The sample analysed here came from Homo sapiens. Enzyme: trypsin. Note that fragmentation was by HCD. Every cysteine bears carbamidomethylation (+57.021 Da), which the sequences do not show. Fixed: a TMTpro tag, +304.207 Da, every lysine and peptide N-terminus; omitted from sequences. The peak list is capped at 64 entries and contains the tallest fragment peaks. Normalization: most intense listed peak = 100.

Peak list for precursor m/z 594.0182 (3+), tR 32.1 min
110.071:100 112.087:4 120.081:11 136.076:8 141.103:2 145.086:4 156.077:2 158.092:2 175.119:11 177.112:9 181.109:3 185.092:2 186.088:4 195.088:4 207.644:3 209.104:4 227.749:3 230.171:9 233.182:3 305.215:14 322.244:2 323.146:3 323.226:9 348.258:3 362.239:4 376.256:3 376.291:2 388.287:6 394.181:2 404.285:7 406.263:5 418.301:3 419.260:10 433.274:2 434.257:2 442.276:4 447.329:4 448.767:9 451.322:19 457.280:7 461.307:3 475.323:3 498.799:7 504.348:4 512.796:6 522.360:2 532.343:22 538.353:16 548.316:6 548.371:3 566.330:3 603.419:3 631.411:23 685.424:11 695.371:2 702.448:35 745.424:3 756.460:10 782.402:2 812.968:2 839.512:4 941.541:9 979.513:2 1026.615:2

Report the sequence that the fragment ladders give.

The precursor at m/z 594.0182, charge 3+, has a neutral mass of 1779.033 Da.

y ladder (C-terminus first), start = water + proton (19.018):
y1 451.322: +432.304 = K(+304.21)
y2 538.353: +87.031 = S
y3 685.424: +147.071 = F
y4 756.460: +71.036 = A
y6 941.541: +185.081 = a gap that fits A + N, or G + Q (order open)
End of the y ladder to MH+: 838.50 = a stretch that the mass alone does not identify

b ions, from the N-terminus, starting at a proton (1.007):
b1 419.260: +418.253 = N with the terminal +304.21
b2 532.343: +113.083 = L/I
b3 631.411: +99.068 = V
b4 702.448: +71.037 = A
b5 839.512: +137.064 = H

These singly charged ions give only part of the sequence: NLVAH[gap 185.081]AFSK. L stands for leucine or isoleucine, which have the same mass.

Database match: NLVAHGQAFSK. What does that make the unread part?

185.081: GQ, 185.080 by calculation
Whole peptide: calculated 1779.029 Da, measured 1779.033.

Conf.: high
Fragment annotation:
451.322 → y1
538.353 → y2
685.424 → y3
756.460 → y4
941.541 → y6
419.260 → b1
532.343 → b2
631.411 → b3
702.448 → b4
839.512 → b5
448.767 → b6 2+
512.796 → b7 2+
548.316 → b8 2+
504.348 → a2
603.419 → a3
158.092 → int GQ-CO
181.109 → int AH-CO
186.088 → int GQ
195.088 → int HG
209.104 → int AH
323.146 → int HGQ
394.181 → int AHGQ
110.071 → immonium H
120.081 → immonium F
305.215 → intact tag